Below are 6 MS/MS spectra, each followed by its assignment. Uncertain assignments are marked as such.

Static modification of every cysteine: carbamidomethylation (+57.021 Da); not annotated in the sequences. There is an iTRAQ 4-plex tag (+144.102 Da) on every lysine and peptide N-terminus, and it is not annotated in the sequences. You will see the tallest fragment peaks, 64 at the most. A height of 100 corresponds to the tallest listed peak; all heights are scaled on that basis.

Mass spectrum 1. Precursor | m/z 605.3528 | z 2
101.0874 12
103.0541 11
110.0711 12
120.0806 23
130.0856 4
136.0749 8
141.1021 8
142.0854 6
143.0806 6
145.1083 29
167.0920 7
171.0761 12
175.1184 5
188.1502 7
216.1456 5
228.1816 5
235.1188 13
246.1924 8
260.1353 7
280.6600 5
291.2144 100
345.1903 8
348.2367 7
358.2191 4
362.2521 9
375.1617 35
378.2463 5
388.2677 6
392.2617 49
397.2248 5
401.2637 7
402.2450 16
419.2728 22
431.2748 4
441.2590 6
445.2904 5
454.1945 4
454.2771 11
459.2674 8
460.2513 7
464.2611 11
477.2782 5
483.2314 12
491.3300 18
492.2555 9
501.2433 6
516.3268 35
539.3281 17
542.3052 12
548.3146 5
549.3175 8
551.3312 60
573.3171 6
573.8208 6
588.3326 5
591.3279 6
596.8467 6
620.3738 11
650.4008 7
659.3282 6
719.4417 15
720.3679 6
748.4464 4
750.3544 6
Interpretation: NSITVPYK (confidence 60%); alternatively something unlisted (confidence 40%)
Peak labels: [(291.2144, "y1"), (551.3312, "y3"), (145.1083, "cleaved tag"), (542.3052, "b4-H2O"), (454.2771, "y2"), (459.2674, "b3"), (136.0749, "Imm-Y"), (650.4008, "y4"), (596.8467, "precursor-NH3(2+)"), (441.2590, "b3-H2O"), (431.2748, "a3")]

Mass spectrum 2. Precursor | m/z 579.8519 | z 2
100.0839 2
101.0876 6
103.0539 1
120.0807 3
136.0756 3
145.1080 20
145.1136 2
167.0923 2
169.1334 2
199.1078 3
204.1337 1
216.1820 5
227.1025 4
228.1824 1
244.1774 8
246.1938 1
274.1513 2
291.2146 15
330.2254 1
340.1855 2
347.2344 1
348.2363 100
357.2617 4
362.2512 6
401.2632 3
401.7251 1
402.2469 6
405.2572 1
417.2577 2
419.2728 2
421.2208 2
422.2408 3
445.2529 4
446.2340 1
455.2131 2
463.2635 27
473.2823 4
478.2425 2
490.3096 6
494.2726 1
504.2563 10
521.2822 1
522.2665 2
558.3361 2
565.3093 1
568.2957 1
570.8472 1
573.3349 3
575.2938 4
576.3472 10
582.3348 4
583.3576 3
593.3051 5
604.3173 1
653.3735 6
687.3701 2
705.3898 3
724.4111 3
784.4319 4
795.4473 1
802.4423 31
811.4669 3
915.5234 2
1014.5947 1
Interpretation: SIQLPTTVR (confidence 25%); alternatively something unlisted (confidence 75%)
Peak labels: [(145.1080, "cleaved tag"), (473.2823, "b3"), (573.3349, "y5"), (570.8472, "precursor-H2O(2+)")]

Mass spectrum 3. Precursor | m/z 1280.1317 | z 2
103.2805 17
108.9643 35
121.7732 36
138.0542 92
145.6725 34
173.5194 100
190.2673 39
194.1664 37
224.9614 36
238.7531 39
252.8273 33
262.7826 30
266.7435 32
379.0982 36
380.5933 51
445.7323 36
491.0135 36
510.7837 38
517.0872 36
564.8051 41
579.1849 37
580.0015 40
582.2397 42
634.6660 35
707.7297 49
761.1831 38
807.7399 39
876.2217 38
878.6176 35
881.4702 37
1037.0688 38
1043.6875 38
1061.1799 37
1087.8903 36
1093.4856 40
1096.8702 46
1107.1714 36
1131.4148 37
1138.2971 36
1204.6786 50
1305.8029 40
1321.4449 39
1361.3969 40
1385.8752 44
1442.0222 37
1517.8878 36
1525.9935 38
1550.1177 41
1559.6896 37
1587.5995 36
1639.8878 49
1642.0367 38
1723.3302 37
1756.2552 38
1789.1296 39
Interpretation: unknown

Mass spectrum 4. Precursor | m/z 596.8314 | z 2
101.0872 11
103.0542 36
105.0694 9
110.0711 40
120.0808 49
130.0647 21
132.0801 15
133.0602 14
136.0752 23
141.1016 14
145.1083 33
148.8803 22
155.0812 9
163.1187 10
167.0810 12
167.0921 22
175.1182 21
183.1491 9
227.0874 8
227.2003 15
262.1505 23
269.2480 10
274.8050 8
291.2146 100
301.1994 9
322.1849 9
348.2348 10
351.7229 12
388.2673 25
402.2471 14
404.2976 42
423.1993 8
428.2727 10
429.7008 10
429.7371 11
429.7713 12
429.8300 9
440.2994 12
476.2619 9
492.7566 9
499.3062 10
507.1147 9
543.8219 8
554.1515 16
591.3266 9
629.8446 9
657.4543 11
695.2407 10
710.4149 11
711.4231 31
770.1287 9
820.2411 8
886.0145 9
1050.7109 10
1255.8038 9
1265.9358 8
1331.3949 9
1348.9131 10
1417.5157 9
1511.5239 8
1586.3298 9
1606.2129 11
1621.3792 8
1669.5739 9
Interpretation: no peptide assigned

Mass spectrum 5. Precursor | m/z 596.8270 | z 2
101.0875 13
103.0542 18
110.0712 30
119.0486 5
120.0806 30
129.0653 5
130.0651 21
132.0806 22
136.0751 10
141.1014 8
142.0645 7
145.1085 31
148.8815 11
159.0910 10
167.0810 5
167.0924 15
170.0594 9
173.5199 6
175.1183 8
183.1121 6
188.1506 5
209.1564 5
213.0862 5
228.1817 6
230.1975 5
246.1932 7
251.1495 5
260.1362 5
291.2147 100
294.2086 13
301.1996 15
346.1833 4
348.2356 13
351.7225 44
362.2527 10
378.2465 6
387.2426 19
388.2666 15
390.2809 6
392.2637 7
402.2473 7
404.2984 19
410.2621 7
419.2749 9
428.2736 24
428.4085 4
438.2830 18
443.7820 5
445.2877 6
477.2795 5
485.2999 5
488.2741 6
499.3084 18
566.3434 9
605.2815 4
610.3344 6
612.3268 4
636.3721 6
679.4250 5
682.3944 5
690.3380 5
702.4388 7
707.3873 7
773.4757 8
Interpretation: unidentified

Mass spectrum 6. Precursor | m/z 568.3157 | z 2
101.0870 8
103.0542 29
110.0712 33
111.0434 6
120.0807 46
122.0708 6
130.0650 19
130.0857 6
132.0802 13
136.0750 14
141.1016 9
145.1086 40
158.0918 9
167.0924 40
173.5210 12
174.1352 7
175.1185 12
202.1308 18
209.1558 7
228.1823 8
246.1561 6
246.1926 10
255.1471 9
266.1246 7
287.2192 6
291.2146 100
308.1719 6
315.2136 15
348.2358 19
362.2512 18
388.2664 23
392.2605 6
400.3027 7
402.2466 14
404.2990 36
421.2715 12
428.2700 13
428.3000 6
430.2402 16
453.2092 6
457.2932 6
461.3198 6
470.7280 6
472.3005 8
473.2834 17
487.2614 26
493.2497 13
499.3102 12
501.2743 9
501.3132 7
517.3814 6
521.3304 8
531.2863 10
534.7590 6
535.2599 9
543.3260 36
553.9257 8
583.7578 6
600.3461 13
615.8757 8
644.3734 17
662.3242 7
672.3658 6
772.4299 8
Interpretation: GISEQEGK (confidence 75%); alternatively something unlisted (confidence 25%)
Peak labels: [(291.2146, "y1"), (145.1086, "cleaved tag"), (348.2358, "y2"), (202.1308, "b1"), (315.2136, "b2"), (402.2466, "b3"), (531.2863, "b4"), (174.1352, "a1"), (287.2192, "a2")]

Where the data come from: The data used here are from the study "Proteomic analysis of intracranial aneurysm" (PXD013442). This sample is of Homo sapiens origin. Sample details: material: brain vessel tissue; groups in itraq mix: control and three intracranial aneurysm subgroups (pooled). Proteins were proteolysed with trypsin. Instrument and fragmentation method: LTQ Orbitrap, HCD.